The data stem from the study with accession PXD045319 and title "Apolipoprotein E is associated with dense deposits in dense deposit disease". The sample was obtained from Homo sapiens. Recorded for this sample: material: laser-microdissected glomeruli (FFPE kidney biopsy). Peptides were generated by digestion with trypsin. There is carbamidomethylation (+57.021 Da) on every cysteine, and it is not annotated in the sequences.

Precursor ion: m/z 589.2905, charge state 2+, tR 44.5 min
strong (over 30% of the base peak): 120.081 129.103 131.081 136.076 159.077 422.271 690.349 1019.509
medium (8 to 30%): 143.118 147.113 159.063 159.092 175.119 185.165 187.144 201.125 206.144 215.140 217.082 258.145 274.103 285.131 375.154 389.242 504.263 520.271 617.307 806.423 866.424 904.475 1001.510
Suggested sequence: SADTLWDIQ(+0.98)K, probability 0.95
Mods: deamidation on Q9
Molecular formula: C52H80N12O19
Share of listed intensity explained: 63%
Bonds covered: 7 of 9
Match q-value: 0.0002
Fragment ions:
- 129.103: y1-H2O+
- 131.081: a2+
- 147.113: y1+
- 159.077: b2+
- 159.092: imm. W
- 187.144: internal-TL-CO
- 215.140: internal-TL
- 217.082: internal-DT
- 258.145: y2-H2O+
- 274.103: b3+
- 375.154: b4+
- 389.242: y3+
- 504.263: y4+
- 690.349: y5+
- 904.475: y7+
- 1001.510: y8-H2O+
- 1019.509: y8+